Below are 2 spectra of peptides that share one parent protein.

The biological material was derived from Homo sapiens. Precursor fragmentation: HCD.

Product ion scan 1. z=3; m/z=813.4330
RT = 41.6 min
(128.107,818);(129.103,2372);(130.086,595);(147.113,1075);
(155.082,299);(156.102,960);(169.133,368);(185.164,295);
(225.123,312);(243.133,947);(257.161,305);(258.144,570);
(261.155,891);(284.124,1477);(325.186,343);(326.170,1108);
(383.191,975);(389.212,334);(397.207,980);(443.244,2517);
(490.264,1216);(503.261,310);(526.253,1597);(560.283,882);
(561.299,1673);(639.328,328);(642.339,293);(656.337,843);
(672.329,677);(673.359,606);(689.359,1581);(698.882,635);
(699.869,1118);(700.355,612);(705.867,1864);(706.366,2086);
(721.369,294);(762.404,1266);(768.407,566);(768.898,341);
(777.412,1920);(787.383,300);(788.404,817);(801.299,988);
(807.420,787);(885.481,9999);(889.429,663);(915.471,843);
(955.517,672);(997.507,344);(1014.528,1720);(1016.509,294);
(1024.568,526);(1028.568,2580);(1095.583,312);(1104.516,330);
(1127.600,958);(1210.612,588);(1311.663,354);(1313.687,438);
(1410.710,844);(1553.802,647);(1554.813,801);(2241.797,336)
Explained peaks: 128.107 a_1, 129.103 y_1-H2O, 130.086 y_1-NH3, 147.113 y_1, 155.082 internal PG, 156.102 b_1, 225.123 b_2-H2O, 243.133 b_2, 258.144 internal EK, 261.155 y_2, 284.124 internal PGE, 325.186 internal PVQ, 326.170 b_3-H2O, 383.191 b_4-H2O, 389.212 y_3, 397.207 internal LPGE, 443.244 y_8²⁺, 490.264 y_4, 526.253 internal PGELE, 561.299 y_5, 656.337 b_12²⁺, 672.329 y_6-NH3, 689.359 y_6, 705.867 y_13²⁺, 706.366 y_13²⁺ iso1, 762.404 y_14²⁺, 768.407 b_14-H2O²⁺, 768.898 b_14-NH3²⁺, 777.412 b_14²⁺, 787.383 b_7, 807.420 precursor-H2O³⁺, 885.481 y_8, 915.471 b_8, 997.507 y_9-NH3, 1014.528 y_9, 1028.568 b_9, 1127.600 y_10, 1311.663 b_12, 1313.687 y_12, 1410.710 y_13, 1553.802 b_14, 1554.813 b_14 iso1
Peptide: [+42.0106]-LSTGEKEKLPGELEPVQATQNK - 99%

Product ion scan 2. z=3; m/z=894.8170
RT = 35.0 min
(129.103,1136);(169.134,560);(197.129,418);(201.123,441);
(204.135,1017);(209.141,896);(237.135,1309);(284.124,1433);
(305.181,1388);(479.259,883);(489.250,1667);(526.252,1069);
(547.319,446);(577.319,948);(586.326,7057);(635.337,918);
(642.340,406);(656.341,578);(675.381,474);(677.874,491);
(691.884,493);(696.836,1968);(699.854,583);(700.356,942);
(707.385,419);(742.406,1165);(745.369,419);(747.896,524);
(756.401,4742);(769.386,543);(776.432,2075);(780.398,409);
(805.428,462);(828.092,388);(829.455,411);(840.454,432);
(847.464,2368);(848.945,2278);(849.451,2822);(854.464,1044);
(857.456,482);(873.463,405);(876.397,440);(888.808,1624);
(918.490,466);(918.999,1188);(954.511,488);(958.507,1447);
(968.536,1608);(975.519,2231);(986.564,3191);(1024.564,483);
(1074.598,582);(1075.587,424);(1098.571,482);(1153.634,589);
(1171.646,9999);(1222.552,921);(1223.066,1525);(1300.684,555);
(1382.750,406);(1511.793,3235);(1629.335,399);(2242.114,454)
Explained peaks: 129.103 y_1-H2O, 169.134 internal PV-CO, 197.129 internal PV, 201.123 b_2, 204.135 y_2, 284.124 internal PGE, 305.181 y_3, 479.259 y_9-H2O²⁺, 526.252 internal PGELE, 547.319 y_5, 577.319 y_11-H2O²⁺, 586.326 y_11²⁺, 635.337 b_12²⁺, 642.340 y_12-NH3²⁺, 675.381 y_6, 691.884 b_13²⁺, 707.385 y_13²⁺, 745.369 b_7, 747.896 b_14-NH3²⁺, 756.401 b_14²⁺, 776.432 y_7, 829.455 y_8-H2O, 847.464 y_8, 848.945 y_16²⁺, 849.451 y_16²⁺ iso1, 854.464 b_16²⁺, 873.463 b_8, 888.808 precursor-H2O³⁺, 918.490 b_17²⁺, 958.507 y_9-NH3, 968.536 b_9-H2O, 975.519 y_9, 986.564 b_9, 1074.598 y_10, 1153.634 y_11-H2O, 1171.646 y_11, 1300.684 y_12, 1382.750 b_13, 1511.793 b_14
Peptide: LSTGEKEKLPGELEPVQATQNKTGK - 99%

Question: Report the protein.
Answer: Eukaryotic translation initiation factor 3 subunit G (EIF3G, O75821).

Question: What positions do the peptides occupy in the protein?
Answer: LSTGEKEKLPGELEPVQATQNK (188-209), LSTGEKEKLPGELEPVQATQNKTGK (188-212).

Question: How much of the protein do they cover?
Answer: Covered: 25 of 320 residues = 8%.